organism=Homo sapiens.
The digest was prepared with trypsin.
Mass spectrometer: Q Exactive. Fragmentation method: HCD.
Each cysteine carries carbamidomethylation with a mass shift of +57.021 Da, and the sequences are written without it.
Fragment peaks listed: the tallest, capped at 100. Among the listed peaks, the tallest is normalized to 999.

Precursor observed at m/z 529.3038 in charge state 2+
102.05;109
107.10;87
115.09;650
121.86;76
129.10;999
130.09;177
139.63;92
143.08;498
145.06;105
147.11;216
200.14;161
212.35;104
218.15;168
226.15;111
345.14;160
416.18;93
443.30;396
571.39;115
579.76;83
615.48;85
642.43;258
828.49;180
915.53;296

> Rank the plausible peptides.
AASGEAKPKAK
P(correct): 0.99

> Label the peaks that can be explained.
129.10 -> y1-H2O; 115.09 -> a2; 143.08 -> b2; 443.30 -> y4; 915.53 -> y9; 642.43 -> y6; 147.11 -> y1; 828.49 -> y8; 130.09 -> y1-NH3; 218.15 -> y2; 200.14 -> y2-H2O; 345.14 -> internal ASGE; 571.39 -> y5; 226.15 -> internal KP; 102.05 -> Imm-E; 145.06 -> internal SG; 416.18 -> b5

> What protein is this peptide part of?
Histone H1.4 (H1-4, P10412), residues 111 to 121; it is shared, with other genes numbering 1.

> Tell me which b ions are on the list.
b2 and b5.

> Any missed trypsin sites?
1, namely after K9.